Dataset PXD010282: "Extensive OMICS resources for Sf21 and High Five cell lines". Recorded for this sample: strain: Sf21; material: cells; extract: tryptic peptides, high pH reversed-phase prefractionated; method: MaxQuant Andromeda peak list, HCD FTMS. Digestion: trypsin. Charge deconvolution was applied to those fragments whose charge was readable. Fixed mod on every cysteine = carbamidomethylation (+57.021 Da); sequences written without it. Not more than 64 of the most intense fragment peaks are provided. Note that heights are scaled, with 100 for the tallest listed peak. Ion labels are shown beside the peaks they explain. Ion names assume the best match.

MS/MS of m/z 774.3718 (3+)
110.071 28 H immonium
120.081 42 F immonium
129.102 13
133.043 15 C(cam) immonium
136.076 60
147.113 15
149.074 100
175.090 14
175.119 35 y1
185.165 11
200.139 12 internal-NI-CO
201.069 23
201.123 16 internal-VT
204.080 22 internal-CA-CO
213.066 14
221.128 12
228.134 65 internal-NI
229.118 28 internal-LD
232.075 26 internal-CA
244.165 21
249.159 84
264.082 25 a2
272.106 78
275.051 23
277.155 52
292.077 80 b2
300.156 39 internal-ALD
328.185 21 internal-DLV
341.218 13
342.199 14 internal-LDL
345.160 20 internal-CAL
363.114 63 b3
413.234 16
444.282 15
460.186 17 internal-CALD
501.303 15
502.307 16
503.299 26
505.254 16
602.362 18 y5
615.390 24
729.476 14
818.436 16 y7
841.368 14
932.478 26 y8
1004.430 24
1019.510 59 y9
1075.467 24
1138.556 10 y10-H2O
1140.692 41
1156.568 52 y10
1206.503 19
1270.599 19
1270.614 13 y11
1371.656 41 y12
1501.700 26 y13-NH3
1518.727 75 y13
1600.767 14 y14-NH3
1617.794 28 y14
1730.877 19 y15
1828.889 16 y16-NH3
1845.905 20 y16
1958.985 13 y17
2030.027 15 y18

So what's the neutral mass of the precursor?
2320.094 Da, which is the difference m/z − 1.00728 multiplied by 3.

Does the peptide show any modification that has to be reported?
No, none to report.

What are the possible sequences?
MCALDLVFTNHSNSEVTNIR
Match confidence: 0.99

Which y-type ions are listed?
y1, y5, y7, y8, y9, y10, y11, y12, y13, y14, y15, y16, y17 and y18.

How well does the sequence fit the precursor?
A theoretical m/z of 774.3719 puts the error at -0.2 ppm.

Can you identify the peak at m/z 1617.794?
At m/z 1617.794: y14, corresponding to the last 14 residues (VFTNHSNSEVTNIR), charge 1+.

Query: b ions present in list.
b2 and b3.